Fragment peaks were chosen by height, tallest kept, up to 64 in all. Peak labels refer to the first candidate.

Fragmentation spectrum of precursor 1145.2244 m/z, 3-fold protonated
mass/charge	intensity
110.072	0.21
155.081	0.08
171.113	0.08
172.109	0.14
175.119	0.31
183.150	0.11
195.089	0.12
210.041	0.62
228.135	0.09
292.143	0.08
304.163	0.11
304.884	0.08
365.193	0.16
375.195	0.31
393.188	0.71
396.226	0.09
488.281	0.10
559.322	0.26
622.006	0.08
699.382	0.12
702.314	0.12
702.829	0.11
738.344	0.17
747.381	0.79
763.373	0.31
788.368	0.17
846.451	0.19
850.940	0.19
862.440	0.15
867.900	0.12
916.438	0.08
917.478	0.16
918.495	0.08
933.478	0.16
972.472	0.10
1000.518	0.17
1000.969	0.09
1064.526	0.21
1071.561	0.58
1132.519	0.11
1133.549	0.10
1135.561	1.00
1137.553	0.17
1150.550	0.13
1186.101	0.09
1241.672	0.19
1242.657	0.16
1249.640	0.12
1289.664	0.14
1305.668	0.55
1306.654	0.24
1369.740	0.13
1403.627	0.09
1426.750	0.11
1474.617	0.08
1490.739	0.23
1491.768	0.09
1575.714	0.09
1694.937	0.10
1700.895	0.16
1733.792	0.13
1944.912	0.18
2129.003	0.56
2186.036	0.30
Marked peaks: 110.072 is imm(H), 155.081 is internal-PG, 171.113 is a2, 175.119 is y1, 195.089 is internal-GH, 228.135 is a3, 292.143 is internal-PGH, 304.163 is y2, 365.193 is y7-H2O++, 375.195 is y3, 393.188 is b4, 396.226 is internal-PLGQ, 488.281 is y4, 559.322 is y5, 702.314 is b14++, 747.381 is y7, 788.368 is b16++, 846.451 is y8, 850.940 is y17++, 917.478 is y9, 972.472 is b20++, 1000.518 is y10-CH4SO, 1000.969 is b21++, 1064.526 is y10, 1071.561 is y11-CH4SO, 1132.519 is b11, 1135.561 is y11, 1241.672 is y13-CH4SO, 1305.668 is y13, 1403.627 is b14, 1426.750 is y15-CH4SO, 1490.739 is y15, 1575.714 is b16, 1700.895 is y17, 1733.792 is b18, 2129.003 is b22, 2186.036 is b23
Sequence: TPGHPEFGHTAGVDATTGPLGQGIAM(+15.99)AVGMAIAER [75%]; else TPGHPEFGHTAGVDATTGPLGQGIAMAVGM(+15.99)AIAER [25%]
Localization is not certain.
Measured neutral mass: 3432.651 Da

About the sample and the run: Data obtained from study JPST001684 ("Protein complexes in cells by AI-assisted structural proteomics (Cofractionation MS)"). The material is from Bacillus subtilis subsp. subtilis str. 168. Recorded for this sample: strain: 168. The enzyme used for digestion was trypsin. MS/MS acquired on Q Exactive.